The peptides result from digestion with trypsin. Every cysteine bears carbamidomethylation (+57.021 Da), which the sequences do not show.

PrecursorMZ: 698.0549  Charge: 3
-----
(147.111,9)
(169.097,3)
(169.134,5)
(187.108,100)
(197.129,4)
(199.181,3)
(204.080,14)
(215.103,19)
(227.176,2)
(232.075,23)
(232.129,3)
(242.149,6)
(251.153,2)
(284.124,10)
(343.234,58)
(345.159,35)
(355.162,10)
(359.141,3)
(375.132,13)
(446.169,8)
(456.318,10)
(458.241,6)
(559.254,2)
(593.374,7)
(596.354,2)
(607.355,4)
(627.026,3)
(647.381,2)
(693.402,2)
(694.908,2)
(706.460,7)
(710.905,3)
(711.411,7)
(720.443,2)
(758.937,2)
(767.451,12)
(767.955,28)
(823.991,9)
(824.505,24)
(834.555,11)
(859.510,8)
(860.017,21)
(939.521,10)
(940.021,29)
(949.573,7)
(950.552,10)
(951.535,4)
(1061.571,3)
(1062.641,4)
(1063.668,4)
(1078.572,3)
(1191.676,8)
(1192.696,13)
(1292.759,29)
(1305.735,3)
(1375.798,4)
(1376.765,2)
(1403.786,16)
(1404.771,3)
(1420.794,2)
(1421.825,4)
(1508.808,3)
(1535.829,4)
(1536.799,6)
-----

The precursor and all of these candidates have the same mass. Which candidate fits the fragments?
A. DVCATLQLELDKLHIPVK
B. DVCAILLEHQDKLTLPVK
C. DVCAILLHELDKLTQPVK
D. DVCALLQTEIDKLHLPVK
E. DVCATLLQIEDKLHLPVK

Answer: D

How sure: 99%
Matched peaks:
147.11	y1
343.23	y3
456.32	y4
593.37	y5
706.46	y6
834.56	y7
949.57	y8
596.35	y10^2
1292.76	y11
1420.79	y12
710.91	y12^2
767.45	y13^2
823.99	y14^2
859.51	y15^2
939.52	y16^2
215.10	b2
375.13	b3
446.17	b4
559.25	b5
1403.79	y12-17
758.94	y13-17^2
187.11	a2
169.13	int. PV-28
197.13	int. PV
199.18	int. LL-28
204.08	int. CA-28
227.18	int. LL
232.08	int. CA
242.15	int. LQ
345.16	int. CAL
458.24	int. CALL